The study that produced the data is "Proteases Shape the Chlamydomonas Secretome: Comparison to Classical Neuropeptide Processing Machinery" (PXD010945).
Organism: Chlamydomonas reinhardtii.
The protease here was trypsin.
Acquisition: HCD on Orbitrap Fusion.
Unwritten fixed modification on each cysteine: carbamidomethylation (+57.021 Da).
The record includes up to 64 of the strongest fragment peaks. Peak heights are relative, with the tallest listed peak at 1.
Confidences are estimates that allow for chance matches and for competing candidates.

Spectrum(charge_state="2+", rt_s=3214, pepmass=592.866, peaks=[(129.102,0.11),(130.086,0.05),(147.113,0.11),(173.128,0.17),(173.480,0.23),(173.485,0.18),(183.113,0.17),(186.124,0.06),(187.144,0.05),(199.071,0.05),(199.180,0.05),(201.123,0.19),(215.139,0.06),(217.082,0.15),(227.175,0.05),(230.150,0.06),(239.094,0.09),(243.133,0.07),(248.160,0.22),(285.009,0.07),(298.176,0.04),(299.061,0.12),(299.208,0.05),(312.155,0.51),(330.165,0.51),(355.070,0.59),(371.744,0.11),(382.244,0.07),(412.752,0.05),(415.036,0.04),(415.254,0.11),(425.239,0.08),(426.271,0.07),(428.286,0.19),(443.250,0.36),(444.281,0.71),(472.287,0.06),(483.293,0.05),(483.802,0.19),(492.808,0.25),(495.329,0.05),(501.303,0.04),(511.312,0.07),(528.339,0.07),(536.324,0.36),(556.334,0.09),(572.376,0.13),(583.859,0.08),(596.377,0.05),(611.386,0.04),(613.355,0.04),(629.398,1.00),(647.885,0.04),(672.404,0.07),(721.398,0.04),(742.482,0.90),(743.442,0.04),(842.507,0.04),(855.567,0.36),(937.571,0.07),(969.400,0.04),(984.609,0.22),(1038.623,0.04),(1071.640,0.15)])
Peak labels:
* 129.102 = y1-18
* 130.086 = y1-17
* 147.113 = y1
* 173.128 = a2
* 183.113 = b2-18
* 186.124 = internal-GK
* 199.071 = internal-SE-18
* 199.180 = internal-LL-28
* 201.123 = b2
* 215.139 = internal-EL-28
* 217.082 = internal-SE
* 227.175 = internal-LL
* 230.150 = y2-18
* 243.133 = internal-EL
* 248.160 = y2
* 298.176 = internal-PVT
* 299.208 = internal-LGK
* 312.155 = b3-18
* 330.165 = b3
* 371.744 = y7^2
* 382.244 = internal-GKPV
* 415.254 = a4
* 425.239 = b4-18
* 426.271 = y4-18
* 428.286 = y8^2
* 443.250 = b4
* 444.281 = y4
* 483.802 = y9-18^2
* 492.808 = y9^2
* 528.339 = a5
* 536.324 = y10^2
* 556.334 = b5
* 572.376 = y5
* 583.859 = precursor-18^2
* 611.386 = y6-18
* 613.355 = b6
* 629.398 = y6
* 742.482 = y7
* 855.567 = y8
* 937.571 = b9
* 984.609 = y9
* 1038.623 = b10
* 1071.640 = y10
Best match: LSELLGKPVTK, near certain
Theoretical neutral mass: 1183.7176 Da; Share of listed intensity explained: 81%; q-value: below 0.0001; Measured neutral mass: 1183.717 Da; Residues whose order the peaks leave open: P8-V9